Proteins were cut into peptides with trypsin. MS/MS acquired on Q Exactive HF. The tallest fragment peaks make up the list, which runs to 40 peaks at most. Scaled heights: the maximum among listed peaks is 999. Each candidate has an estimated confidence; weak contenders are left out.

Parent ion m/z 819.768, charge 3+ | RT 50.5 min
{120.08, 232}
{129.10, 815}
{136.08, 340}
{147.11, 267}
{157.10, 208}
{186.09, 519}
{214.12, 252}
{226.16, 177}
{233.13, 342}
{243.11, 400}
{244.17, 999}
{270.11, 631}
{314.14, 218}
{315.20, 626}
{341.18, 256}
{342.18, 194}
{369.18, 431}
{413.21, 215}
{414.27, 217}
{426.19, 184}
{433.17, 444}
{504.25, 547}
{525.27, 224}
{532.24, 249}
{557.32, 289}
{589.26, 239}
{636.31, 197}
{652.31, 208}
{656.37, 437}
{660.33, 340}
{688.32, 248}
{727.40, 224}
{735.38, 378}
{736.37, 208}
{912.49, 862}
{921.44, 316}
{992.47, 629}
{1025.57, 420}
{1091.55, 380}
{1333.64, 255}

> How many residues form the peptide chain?
A total of 25 residues.

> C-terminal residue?
Lysine, K.

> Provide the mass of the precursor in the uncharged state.
The expression (m/z − 1.00728) × 3 evaluates to 2456.282 Da.

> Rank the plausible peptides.
GVNVEHVADAVNAGVLGQANQVAPK, probability 99%

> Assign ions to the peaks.
y1 +K = 147.11; y2 +P = 244.17; y3 +A = 315.20; y4 +V = 414.27; y6 +NQ = 656.37; y7 +A = 727.40; y9 +GQ = 912.49; y10 +L = 1025.57; b2 +GV = 157.10; b6 = 636.31; b7 +V = 735.38; b9 +AD = 921.44; b10 +A = 992.47; b11 +V = 1091.55; b14 +NAG = 1333.64; y2-H2O = 226.16; a2 = 129.10; int. NA = 186.09; int. VN = 214.12; int. NQ = 243.11; int. QAN = 314.14; int. NQV = 342.18; int. ANQV = 413.21